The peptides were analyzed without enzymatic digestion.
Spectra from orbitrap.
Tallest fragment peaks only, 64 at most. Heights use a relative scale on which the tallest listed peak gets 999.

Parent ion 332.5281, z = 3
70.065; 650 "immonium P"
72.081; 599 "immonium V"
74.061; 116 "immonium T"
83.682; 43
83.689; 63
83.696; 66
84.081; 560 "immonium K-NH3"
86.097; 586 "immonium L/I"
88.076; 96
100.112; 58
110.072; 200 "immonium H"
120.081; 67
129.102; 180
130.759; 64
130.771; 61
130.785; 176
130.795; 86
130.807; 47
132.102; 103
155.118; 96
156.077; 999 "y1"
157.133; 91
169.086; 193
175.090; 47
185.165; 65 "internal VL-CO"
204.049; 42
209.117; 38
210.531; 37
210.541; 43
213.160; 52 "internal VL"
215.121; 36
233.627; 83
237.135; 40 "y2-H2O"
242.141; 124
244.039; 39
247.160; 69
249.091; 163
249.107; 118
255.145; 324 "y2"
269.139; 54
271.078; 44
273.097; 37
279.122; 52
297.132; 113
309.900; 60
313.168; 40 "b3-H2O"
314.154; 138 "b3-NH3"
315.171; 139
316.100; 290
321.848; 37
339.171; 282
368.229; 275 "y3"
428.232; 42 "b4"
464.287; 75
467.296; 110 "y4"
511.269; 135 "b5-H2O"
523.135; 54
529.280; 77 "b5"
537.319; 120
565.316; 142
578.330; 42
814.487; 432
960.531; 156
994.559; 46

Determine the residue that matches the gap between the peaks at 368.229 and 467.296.
Measured gap 99.067 versus residue mass 99.068: a match to valine (V).

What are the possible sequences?
1. KMAPTVLVH	99%